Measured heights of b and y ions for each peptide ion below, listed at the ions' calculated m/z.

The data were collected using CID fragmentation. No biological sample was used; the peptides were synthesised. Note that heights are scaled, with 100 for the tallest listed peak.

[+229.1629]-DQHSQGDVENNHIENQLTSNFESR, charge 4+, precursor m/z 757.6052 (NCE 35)
262.15	5	y2
305.66	4	b3++
326.66	1	y5++
345.20	34	b1
349.18	11	b4++
391.19	4	y3
413.21	7	b5++
441.72	5	b6++
473.26	8	b2
499.23	28	b7++
525.59	10	y13+++
530.91	39	b12+++
538.26	6	y4
548.76	8	b8++
563.60	1	y14+++
568.60	24	b13+++
598.29	1	y10++
601.62	2	y15+++
610.31	21	b3
611.62	36	b14+++
613.29	8	b9++
644.63	11	y16+++
649.63	18	b15+++
652.30	10	y5
662.81	1	y11++
670.31	4	b10++
677.66	5	y17+++
692.32	100	b16+++
697.35	5	b4
716.00	2	y18+++
719.35	9	y12++
727.33	22	b11++
730.01	36	b17+++
739.34	28	y6
763.69	1	b18+++
777.69	2	y20+++
787.88	6	y13++
792.71	1	b19+++
795.86	11	b12++
825.41	5	b5
830.72	3	b20+++
840.38	58	y7
852.40	6	b13++
901.92	4	y15++
916.92	12	b14++
922.76	11	b22+++
951.77	3	b23+++
953.47	24	y8
966.45	8	y16++
973.94	13	b15++
997.45	4	b7
1015.98	12	y17++
1037.97	19	b16++
1073.49	5	y18++
1081.53	8	y9
1094.51	11	b17++
1096.52	2	b8
1102.00	28	y19++
1145.04	2	b18++
1195.57	11	y10
1209.55	4	y21++
1324.61	17	y11
1437.70	3	y12

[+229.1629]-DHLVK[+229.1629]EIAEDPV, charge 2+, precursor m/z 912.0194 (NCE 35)
345.20	2	b1
590.86	5	b6++
595.34	1	b3
647.40	6	b7++
682.92	5	b8++
694.41	1	b4
747.44	10	b9++
804.95	100	b10++
853.48	3	b11++
1129.63	1	y8
1478.84	1	y11

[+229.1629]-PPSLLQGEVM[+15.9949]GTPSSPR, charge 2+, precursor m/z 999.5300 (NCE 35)
543.29	100	y5
737.48	100	b5
865.53	100	b6
1051.60	100	b8

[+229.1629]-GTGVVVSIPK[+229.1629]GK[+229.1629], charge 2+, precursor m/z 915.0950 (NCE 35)
376.28	9	y1
388.24	3	b2
433.30	6	y2
445.26	10	b3
544.33	23	b4
593.90	3	y7++
643.40	30	b5
698.95	5	b10++
721.48	2	y10++
727.46	6	b11++
742.47	29	b6
772.00	3	y11++
790.56	2	y3
829.50	24	b7
887.61	100	y4
942.58	12	b8
1000.69	13	y5
1087.72	35	y6
1186.79	23	y7
1285.86	14	y8
1384.93	2	y9
1396.89	2	b10
1441.95	3	y10
1453.91	4	b11

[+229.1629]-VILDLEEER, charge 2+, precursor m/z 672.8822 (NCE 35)
304.16	96	y2
329.24	87	b1
433.20	53	y3
442.32	73	b2
555.41	60	b3
562.25	8	y4
675.33	12	y5
783.52	31	b5
790.36	25	y6
903.44	38	y7
912.56	77	b6
1016.53	74	y8
1041.60	100	b7
1170.65	38	b8

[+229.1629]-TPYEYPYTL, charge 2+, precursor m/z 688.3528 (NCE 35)
233.15	7	y2
331.22	3	b1
396.21	2	y3
428.27	1	b2
493.27	66	y4
591.33	5	b3
656.33	38	y5
720.38	17	b4
785.37	3	y6
883.44	100	b5
1045.49	3	y8
1143.56	17	b7

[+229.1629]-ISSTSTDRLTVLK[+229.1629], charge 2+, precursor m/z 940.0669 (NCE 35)
343.25	8	b1
376.28	20	y1
430.29	2	b2
479.83	16	y6++
489.36	14	y2
517.32	4	b3
537.35	2	y7++
539.29	1	b8++
587.87	3	y8++
588.43	15	y3
595.83	1	b9++
618.37	3	b4
631.39	9	y9++
646.36	5	b10++
681.91	5	y10++
689.48	8	y4
695.89	2	b11++
705.40	3	b5
725.43	3	y11++
752.43	11	b12++
768.94	6	y12++
802.56	11	y5
806.45	3	b6
921.47	100	b7
958.66	73	y6
1073.69	3	y7
1077.57	5	b8
1174.74	4	y8
1190.66	4	b9
1261.77	4	y9
1291.71	6	b10
1362.82	10	y10
1390.77	12	b11
1449.85	5	y11
1503.86	24	b12
1536.88	16	y12

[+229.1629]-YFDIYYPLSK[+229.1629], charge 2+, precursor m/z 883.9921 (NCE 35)
376.28	8	y1
393.23	11	b1
463.31	11	y2
540.30	7	b2
576.39	2	y3
614.34	2	y8++
655.33	100	b3
673.44	79	y4
768.41	27	b4
836.51	30	y5
931.48	33	b5
999.57	31	y6
1094.54	43	b6
1112.66	53	y7
1191.59	2	b7
1227.68	9	y8
1304.68	5	b8
1374.75	12	y9
1391.71	3	b9

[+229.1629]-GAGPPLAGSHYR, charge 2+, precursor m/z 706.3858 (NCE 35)
287.19	41	b1
338.18	13	y2
358.23	67	b2
415.25	78	b3
450.74	4	y8++
475.24	13	y3
499.26	16	y9++
512.30	14	b4
527.78	4	y10++
537.80	54	b10++
562.27	9	y4
563.29	6	y11++
609.36	6	b5
619.29	80	y5
690.33	51	y6
722.44	41	b6
793.48	48	b7
803.42	9	y7
850.50	33	b8
900.47	35	y8
937.53	77	b9
997.52	100	y9
1054.54	91	y10
1074.59	32	b10
1125.58	30	y11
1237.65	38	b11